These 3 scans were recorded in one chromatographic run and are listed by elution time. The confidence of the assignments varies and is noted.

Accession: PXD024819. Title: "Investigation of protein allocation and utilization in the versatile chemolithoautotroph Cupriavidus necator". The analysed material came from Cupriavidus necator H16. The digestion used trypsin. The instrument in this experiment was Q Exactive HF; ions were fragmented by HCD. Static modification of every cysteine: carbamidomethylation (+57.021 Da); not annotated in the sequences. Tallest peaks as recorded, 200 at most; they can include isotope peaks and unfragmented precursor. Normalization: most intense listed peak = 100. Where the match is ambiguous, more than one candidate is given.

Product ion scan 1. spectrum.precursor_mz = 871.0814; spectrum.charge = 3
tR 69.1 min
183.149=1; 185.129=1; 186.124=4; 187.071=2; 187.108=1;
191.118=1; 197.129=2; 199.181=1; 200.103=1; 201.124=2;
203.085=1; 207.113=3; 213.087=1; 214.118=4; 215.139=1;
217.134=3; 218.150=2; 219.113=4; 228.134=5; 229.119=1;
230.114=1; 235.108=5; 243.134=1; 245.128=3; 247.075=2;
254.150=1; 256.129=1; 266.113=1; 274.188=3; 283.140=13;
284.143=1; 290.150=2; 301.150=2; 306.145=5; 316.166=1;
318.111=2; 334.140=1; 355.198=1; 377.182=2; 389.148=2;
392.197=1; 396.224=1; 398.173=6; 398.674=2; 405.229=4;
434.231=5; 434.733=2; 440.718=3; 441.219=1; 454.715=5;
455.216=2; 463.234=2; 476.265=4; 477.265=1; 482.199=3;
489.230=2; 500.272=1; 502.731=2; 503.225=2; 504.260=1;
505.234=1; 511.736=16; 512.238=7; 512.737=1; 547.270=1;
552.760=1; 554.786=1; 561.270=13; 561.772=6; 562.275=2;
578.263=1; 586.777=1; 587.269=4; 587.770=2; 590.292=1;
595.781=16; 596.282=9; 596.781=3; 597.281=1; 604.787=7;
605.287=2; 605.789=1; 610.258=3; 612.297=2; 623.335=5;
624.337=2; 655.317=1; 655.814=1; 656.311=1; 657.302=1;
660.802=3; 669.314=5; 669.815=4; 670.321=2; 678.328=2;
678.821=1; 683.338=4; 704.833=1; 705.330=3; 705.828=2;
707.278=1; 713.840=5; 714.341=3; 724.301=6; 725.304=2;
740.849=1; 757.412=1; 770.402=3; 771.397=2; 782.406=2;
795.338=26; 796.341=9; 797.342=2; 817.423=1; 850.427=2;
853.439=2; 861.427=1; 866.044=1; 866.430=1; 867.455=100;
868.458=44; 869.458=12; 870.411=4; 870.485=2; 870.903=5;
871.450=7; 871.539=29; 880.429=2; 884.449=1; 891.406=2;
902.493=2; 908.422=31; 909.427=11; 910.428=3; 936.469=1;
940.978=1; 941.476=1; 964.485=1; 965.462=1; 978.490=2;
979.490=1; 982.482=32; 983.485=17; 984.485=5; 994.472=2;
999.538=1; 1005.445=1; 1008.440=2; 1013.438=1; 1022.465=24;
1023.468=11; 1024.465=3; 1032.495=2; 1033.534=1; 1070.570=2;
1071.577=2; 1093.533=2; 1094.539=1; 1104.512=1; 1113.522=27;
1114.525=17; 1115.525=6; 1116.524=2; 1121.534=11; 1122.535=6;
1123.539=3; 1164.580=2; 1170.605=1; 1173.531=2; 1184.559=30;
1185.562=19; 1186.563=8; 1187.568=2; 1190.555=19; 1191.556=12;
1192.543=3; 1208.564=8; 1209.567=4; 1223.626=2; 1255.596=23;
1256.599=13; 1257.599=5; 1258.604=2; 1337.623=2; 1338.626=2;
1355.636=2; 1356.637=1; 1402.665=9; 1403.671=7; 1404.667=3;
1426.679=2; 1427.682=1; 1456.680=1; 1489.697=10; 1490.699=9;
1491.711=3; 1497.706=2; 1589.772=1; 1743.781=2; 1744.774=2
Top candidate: DASAHGANAINVSFAAMDPFFAMVR picked at isotope +1 99%
Theoretical neutral mass: 2609.2155 Da | Share of listed intensity explained: 86%
Interpreted peaks: 185.129 (int(AI)) | 186.124 (int(NV-CO)) | 187.071 (b2+) | 187.108 (int(VS)) | 191.118 (int(FA-CO)) | 203.085 (int(AM)) | 207.113 (int(SF-CO)) | 213.087 (int(DP)) | 214.118 (int(NV)) | 217.134 (int(PF-CO)) | 219.113 (int(FA)) | 228.134 (int(IN)) | 230.114 (int(ASA)) | 235.108 (int(SF)) | 245.128 (int(PF)) | 247.075 (int(MD)) | 274.188 (y2+) | 283.140 (int(NVS-H2O)) | 284.143 (int(NVS-H2O) isotope) | 290.150 (int(FAA)) | 301.150 (int(NVS)) | 306.145 (int(SFA)) | 318.111 (int(AMD)) | 377.182 (int(SFAA)) | 389.148 (int(AAMD)) | 392.197 (int(PFF)) | 398.173 (b9++) | 398.674 (b9++ isotope) | 405.229 (y3+) | 434.231 (y7++) | 434.733 (y7++ isotope) | 454.715 (b10++) | 455.216 (b10++ isotope) | 463.234 (int(PFFA)) | 476.265 (y4+) | 477.265 (y4+ isotope) | 482.199 (b5+) | 502.731 (b11-H2O++) | 503.225 (b11-NH3++) | 511.736 (b11++) | 512.238 (b11++ isotope) | 512.737 (b11++ 2nd isotope) | 552.760 (b12-NH3++) | 561.270 (b12++) | 561.772 (b12++ isotope) | 562.275 (b12++ 2nd isotope) | 595.781 (b13-H2O++) | 596.282 (b13-H2O++ isotope) | 596.781 (b13-H2O++ 2nd isotope) | 597.281 (b13-H2O++ 3rd isotope) | 604.787 (b13++) | 605.287 (b13++ isotope) | 605.789 (b13++ 2nd isotope) | 610.258 (b7+) | 623.335 (y5+) | 624.337 (y5+ isotope) | 669.314 (b14-H2O++) | 669.815 (b14-H2O++ isotope) | 670.321 (b14-H2O++ 2nd isotope) | 704.833 (b15-H2O++) | 705.330 (b15-NH3++) | 705.828 (b15-NH3++ isotope) | 707.278 (b8-NH3+) | 713.840 (b15++) | 714.341 (b15++ isotope) | 724.301 (b8+) | 725.304 (b8+ isotope) | 740.849 (b16-NH3++) | 770.402 (y6+) | 795.338 (b9+) | 796.341 (b9+ isotope) | 797.342 (b9+ 2nd isotope) | 850.427 (y7-NH3+) | 867.455 (y7+) | 868.458 (y7+ isotope) | 869.458 (y7+ 2nd isotope) | 880.429 (a10+) | 908.422 (b10+) | 909.427 (b10+ isotope) | 910.428 (b10+ 2nd isotope) | 965.462 (y8-NH3+) | 982.482 (y8+) | 983.485 (y8+ isotope) | 984.485 (y8+ 2nd isotope) | 994.472 (a11+) | 1005.445 (b11-NH3+) | 1022.465 (b11+) | 1023.468 (b11+ isotope) | 1024.465 (b11+ 2nd isotope) | 1093.533 (a12+) | 1094.539 (a12+ isotope) | 1104.512 (b12-NH3+) | 1113.522 (y9+) | 1114.525 (y9+ isotope) | 1115.525 (y9+ 2nd isotope) | 1116.524 (y9+ 3rd isotope) | 1121.534 (b12+) | 1122.535 (b12+ isotope) | 1123.539 (b12+ 2nd isotope) | 1184.559 (y10+) | 1185.562 (y10+ isotope) | 1186.563 (y10+ 2nd isotope) | 1187.568 (y10+ 3rd isotope) | 1190.555 (b13-H2O+) | 1191.556 (b13-H2O+ isotope) | 1208.564 (b13+) | 1209.567 (b13+ isotope) | 1255.596 (y11+) | 1256.599 (y11+ isotope) | 1257.599 (y11+ 2nd isotope) | 1258.604 (y11+ 3rd isotope) | 1337.623 (b14-H2O+) | 1338.626 (b14-H2O+ isotope) | 1355.636 (b14+) | 1356.637 (b14+ isotope) | 1402.665 (y12+) | 1403.671 (y12+ isotope) | 1404.667 (y12+ 2nd isotope) | 1426.679 (b15+) | 1427.682 (b15+ isotope) | 1489.697 (y13+) | 1490.699 (y13+ isotope) | 1491.711 (y13+ 2nd isotope) | 1497.706 (b16+) | 1743.781 (b18+) | 1744.774 (b18+ isotope)

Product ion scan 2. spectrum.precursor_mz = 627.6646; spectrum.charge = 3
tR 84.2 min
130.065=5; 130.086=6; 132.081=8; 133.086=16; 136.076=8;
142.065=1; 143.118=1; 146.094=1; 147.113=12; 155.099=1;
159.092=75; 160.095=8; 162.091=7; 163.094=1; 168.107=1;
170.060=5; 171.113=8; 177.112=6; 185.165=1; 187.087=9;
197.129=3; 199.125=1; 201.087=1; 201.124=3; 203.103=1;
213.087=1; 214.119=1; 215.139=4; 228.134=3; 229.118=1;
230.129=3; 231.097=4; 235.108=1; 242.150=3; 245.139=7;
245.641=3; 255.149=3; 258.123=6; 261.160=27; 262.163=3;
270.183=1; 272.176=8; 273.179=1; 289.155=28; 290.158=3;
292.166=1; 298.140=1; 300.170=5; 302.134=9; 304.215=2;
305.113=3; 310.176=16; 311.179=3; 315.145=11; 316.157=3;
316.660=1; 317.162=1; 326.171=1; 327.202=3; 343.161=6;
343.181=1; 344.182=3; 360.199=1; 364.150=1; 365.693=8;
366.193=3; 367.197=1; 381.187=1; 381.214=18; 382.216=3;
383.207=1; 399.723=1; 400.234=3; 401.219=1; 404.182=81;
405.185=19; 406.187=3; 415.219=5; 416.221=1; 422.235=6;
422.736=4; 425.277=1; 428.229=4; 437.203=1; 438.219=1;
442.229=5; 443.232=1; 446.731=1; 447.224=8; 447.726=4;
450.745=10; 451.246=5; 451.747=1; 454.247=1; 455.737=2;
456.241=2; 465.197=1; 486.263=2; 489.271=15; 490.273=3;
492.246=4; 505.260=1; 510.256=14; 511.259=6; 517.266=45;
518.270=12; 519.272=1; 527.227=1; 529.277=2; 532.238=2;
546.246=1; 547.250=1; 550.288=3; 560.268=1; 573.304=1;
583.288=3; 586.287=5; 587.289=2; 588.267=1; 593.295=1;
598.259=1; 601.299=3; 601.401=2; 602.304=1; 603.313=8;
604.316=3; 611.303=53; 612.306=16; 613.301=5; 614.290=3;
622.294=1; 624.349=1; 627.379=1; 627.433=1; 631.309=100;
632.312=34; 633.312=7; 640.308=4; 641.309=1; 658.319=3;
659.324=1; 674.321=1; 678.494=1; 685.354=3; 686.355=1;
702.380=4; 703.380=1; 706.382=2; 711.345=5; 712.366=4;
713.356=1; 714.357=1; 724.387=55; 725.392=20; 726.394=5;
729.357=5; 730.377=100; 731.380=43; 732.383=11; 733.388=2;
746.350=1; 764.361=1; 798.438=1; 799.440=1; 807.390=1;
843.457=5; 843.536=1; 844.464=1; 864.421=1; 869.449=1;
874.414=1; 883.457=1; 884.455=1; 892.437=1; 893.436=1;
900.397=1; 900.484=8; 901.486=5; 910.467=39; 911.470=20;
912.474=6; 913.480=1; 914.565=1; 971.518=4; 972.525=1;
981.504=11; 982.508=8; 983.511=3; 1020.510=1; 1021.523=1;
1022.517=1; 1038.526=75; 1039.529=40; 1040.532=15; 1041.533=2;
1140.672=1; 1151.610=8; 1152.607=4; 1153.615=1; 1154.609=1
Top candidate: (+26.02)-VYDINVLGAWLTEAYK 80%; something else 20%
Interpreted peaks: 130.086 (y1-NH3+) | 136.076 (Imm-Y) | 143.118 (int(LG-CO)) | 147.113 (y1+) | 159.092 (Imm-W) | 160.095 (Imm-W isotope) | 171.113 (int(LG)) | 197.129 (int(LT-H2O)) | 201.087 (int(EA)) | 201.124 (int(DI-CO)) | 203.103 (int(TE-CO)) | 213.087 (int(TE-H2O)) | 214.119 (int(NV)) | 215.139 (int(LT)) | 228.134 (int(IN)) | 229.118 (int(DI)) | 230.129 (int(AW-CO)) | 231.097 (int(TE)) | 235.108 (int(AY)) | 242.150 (int(LGA)) | 258.123 (int(AW)) | 261.160 (a2+) | 262.163 (a2+ isotope) | 270.183 (int(VLG)) | 272.176 (int(WL-CO)) | 273.179 (int(WL-CO) isotope) | 289.155 (b2+) | 290.158 (b2+ isotope) | 292.166 (y2-H2O+) | 300.170 (int(WL)) | 302.134 (int(TEA)) | 310.176 (y2+) | 311.179 (y2+ isotope) | 315.145 (int(GAW)) | 326.171 (int(LTE-H2O)) | 327.202 (int(INV)) | 343.161 (int(DIN)) | 344.182 (int(LTE)) | 364.150 (int(EAY)) | 381.214 (y3+) | 382.216 (y3+ isotope) | 383.207 (int(WLT-H2O)) | 401.219 (int(WLT)) | 404.182 (b3+) | 405.185 (b3+ isotope) | 406.187 (b3+ 2nd isotope) | 415.219 (int(LTEA)) | 416.221 (int(LTEA) isotope) | 428.229 (int(LGAW)) | 442.229 (int(DINV)) | 443.232 (int(DINV) isotope) | 446.731 (y7-H2O++) | 447.224 (y7-NH3++) | 447.726 (y7-NH3++ isotope) | 455.737 (y7++) | 456.241 (y7++ isotope) | 465.197 (int(TEAY)) | 489.271 (a4+) | 490.273 (a4+ isotope) | 492.246 (y4-H2O+) | 510.256 (y4+) | 511.259 (y4+ isotope) | 517.266 (b4+) | 518.270 (b4+ isotope) | 519.272 (b4+ 2nd isotope) | 593.295 (y5-H2O+) | 603.313 (a5+) | 604.316 (a5+ isotope) | 611.303 (y5+) | 612.306 (y5+ isotope) | 613.301 (b5-H2O+) | 631.309 (b5+) | 632.312 (b5+ isotope) | 633.312 (b5+ 2nd isotope) | 702.380 (a6+) | 703.380 (a6+ isotope) | 706.382 (y6-H2O+) | 712.366 (b6-H2O+) | 713.356 (b6-NH3+) | 714.357 (b6-NH3+ isotope) | 724.387 (y6+) | 725.392 (y6+ isotope) | 726.394 (y6+ 2nd isotope) | 730.377 (b6+) | 731.380 (b6+ isotope) | 732.383 (b6+ 2nd isotope) | 733.388 (b6+ 3rd isotope) | 843.457 (b7+) | 844.464 (b7+ isotope) | 869.449 (y15-H2O++) | 883.457 (b8-NH3+) | 884.455 (b8-NH3+ isotope) | 900.484 (b8+) | 901.486 (b8+ isotope) | 910.467 (y7+) | 911.470 (y7+ isotope) | 912.474 (y7+ 2nd isotope) | 913.480 (y7+ 3rd isotope) | 971.518 (b9+) | 972.525 (b9+ isotope) | 981.504 (y8+) | 982.508 (y8+ isotope) | 983.511 (y8+ 2nd isotope) | 1020.510 (y9-H2O+) | 1021.523 (y9-H2O+ isotope) | 1038.526 (y9+) | 1039.529 (y9+ isotope) | 1040.532 (y9+ 2nd isotope) | 1041.533 (y9+ 3rd isotope) | 1151.610 (y10+) | 1152.607 (y10+ isotope) | 1153.615 (y10+ 2nd isotope) | 1154.609 (y10+ 3rd isotope)

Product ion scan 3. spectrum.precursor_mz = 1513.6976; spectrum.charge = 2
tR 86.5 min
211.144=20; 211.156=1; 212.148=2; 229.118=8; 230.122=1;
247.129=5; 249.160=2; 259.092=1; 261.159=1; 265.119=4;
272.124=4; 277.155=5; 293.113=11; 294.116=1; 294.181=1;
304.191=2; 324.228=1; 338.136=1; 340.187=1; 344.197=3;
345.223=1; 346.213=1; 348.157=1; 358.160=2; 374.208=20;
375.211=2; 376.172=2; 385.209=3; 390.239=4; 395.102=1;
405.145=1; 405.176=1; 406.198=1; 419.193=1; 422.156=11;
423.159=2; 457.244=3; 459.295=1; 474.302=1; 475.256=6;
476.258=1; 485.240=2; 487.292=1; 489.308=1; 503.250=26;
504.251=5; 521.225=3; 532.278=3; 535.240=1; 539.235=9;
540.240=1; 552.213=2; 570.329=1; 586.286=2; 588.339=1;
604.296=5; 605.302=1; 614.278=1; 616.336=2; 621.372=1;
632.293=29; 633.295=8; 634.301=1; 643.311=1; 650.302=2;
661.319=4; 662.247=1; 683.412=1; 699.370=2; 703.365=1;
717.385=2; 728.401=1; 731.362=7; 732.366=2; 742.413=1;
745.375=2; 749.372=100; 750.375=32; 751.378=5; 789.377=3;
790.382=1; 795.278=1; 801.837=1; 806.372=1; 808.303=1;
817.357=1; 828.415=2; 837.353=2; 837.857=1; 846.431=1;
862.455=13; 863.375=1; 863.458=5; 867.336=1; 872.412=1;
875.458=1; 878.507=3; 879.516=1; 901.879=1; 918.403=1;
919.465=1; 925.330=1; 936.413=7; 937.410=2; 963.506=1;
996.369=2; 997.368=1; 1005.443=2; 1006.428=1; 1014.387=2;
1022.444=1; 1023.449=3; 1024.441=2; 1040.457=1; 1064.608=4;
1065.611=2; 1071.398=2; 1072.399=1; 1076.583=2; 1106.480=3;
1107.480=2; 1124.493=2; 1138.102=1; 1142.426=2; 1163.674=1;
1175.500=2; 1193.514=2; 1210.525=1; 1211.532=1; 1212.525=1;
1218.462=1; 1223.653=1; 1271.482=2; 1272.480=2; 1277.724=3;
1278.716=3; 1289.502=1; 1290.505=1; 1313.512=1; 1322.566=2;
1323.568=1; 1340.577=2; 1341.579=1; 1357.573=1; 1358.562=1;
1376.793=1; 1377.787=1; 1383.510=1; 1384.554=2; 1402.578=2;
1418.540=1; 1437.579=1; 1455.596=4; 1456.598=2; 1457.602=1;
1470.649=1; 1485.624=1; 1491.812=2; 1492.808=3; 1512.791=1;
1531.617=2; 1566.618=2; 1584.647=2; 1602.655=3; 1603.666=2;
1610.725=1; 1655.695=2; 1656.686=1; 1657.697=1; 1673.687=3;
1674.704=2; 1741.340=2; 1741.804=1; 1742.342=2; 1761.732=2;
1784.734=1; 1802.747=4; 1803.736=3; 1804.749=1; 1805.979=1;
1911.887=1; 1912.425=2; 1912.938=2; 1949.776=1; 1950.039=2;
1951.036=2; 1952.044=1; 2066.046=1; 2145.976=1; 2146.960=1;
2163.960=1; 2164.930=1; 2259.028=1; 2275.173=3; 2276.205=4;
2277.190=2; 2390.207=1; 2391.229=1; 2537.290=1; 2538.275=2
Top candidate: AAEIFEQM(+15.99)STSEDFAEFLTLPLYEEV picked at isotope +1 99%
Theoretical neutral mass: 3024.3838 Da | Share of listed intensity explained: 74%
Interpreted peaks: 211.144 (int(LP)) | 212.148 (int(LP) isotope) | 229.118 (y2-H2O+) | 230.122 (y2-H2O+ isotope) | 247.129 (y2+) | 249.160 (int(LY-CO)) | 259.092 (int(EE)) | 261.159 (int(IF)) | 265.119 (int(YE-CO)) | 272.124 (b3+) | 277.155 (int(LY)) | 293.113 (int(YE)) | 294.116 (int(YE) isotope) | 324.228 (int(LPL)) | 348.157 (int(FAE)) | 358.160 (y3-H2O+) | 374.208 (int(PLY)) | 375.211 (int(PLY) isotope) | 376.172 (y3+) | 385.209 (b4+) | 405.145 (int(EQM(+15.99))) | 405.176 (int(FEQ)) | 406.198 (int(LYE)) | 422.156 (int(YEE)) | 423.159 (int(YEE) isotope) | 487.292 (int(LPLY)) | 503.250 (int(PLYE)) | 504.251 (int(PLYE) isotope) | 521.225 (y4-H2O+) | 532.278 (b5+) | 535.240 (int(LYEE)) | 539.235 (y4+) | 540.240 (y4+ isotope) | 552.213 (int(FEQM(+15.99))) | 632.293 (int(PLYEE)) | 633.295 (int(PLYEE) isotope) | 634.301 (int(PLYEE) 2nd isotope) | 643.311 (b6-H2O+) | 661.319 (b6+) | 731.362 (y6-H2O+) | 732.366 (y6-H2O+ isotope) | 749.372 (y6+) | 750.375 (y6+ isotope) | 751.378 (y6+ 2nd isotope) | 789.377 (b7+) | 790.382 (b7+ isotope) | 862.455 (y7+) | 863.458 (y7+ isotope) | 872.412 (b8-CH4SO+) | 918.403 (b8-H2O+) | 936.413 (b8+) | 937.410 (b8+ isotope) | 963.506 (y8+) | 1005.443 (b9-H2O+) | 1006.428 (b9-NH3+) | 1023.449 (b9+) | 1076.583 (y9+) | 1106.480 (b10-H2O+) | 1107.480 (b10-H2O+ isotope) | 1124.493 (b10+) | 1193.514 (b11-H2O+) | 1211.532 (b11+) | 1212.525 (b11+ isotope) | 1223.653 (y10+) | 1322.566 (b12-H2O+) | 1323.568 (b12-H2O+ isotope) | 1340.577 (b12+) | 1341.579 (b12+ isotope) | 1437.579 (b13-H2O+) | 1455.596 (b13+) | 1456.598 (b13+ isotope) | 1457.602 (b13+ 2nd isotope) | 1584.647 (b14-H2O+) | 1602.655 (b14+) | 1603.666 (b14+ isotope) | 1655.695 (b15-H2O+) | 1656.686 (b15-H2O+ isotope) | 1657.697 (b15-H2O+ 2nd isotope) | 1673.687 (b15+) | 1674.704 (b15+ isotope) | 1784.734 (b16-H2O+) | 1802.747 (b16+) | 1803.736 (b16+ isotope) | 1804.749 (b16+ 2nd isotope) | 2163.960 (b19+) | 2259.028 (b20-H2O+)